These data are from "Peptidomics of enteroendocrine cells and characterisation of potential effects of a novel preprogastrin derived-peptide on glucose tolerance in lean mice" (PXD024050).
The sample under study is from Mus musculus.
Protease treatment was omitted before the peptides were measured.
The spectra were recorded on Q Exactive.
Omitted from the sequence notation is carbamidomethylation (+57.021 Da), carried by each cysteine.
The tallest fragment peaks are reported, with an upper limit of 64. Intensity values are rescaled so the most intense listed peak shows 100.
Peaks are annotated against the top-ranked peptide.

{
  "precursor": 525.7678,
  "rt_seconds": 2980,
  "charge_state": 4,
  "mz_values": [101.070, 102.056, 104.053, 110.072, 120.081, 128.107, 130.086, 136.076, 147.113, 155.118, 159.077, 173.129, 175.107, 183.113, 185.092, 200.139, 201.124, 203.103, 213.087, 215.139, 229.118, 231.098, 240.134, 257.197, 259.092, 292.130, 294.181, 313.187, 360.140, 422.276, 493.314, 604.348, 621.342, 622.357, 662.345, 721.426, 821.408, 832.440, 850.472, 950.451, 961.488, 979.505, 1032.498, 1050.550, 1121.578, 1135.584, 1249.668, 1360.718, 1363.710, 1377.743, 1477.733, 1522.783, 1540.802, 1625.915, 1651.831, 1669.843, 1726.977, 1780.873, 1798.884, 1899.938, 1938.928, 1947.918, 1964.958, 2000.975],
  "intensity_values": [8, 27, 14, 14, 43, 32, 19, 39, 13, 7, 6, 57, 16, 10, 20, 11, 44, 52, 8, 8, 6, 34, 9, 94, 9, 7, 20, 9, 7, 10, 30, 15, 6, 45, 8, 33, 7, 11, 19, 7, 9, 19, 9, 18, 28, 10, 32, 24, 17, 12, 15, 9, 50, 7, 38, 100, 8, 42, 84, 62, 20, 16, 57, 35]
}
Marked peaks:
1669.843 y14
1798.884 y15
1899.938 y16
173.129 a2
203.103 int. TT
1540.802 y13
622.357 y5
201.124 b2
120.081 immonium F
1780.873 y15-H2O
136.076 immonium Y
1651.831 y14-H2O
2000.975 y17
231.098 int. TE
721.426 y6
1249.668 y11
493.314 y4
1121.578 y10
102.056 immonium E
1360.718 y12-NH3
185.092 int. TT-H2O
294.181 y2
850.472 y7
130.086 y1-NH3
979.505 y8
1050.550 y9
175.107 int. TT-CO
604.348 y5-H2O
147.113 y1
1377.743 y12
200.139 int. KA
183.113 b2-H2O
422.276 y3
961.488 y8-H2O
1522.783 y13-H2O
1032.498 b9-H2O
259.092 int. EE
101.070 immonium Q
213.087 int. TE-H2O
360.140 int. TEE
292.130 int. YQ
229.118 int. EV
Proposed peptides:
- VTTEEYQKAAEEVEAKFK - 99%
Modified residues: none
Chemical formula: C93H146N22O33
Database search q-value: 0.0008
Taxon: Mus musculus
Residues whose order the peaks leave open: none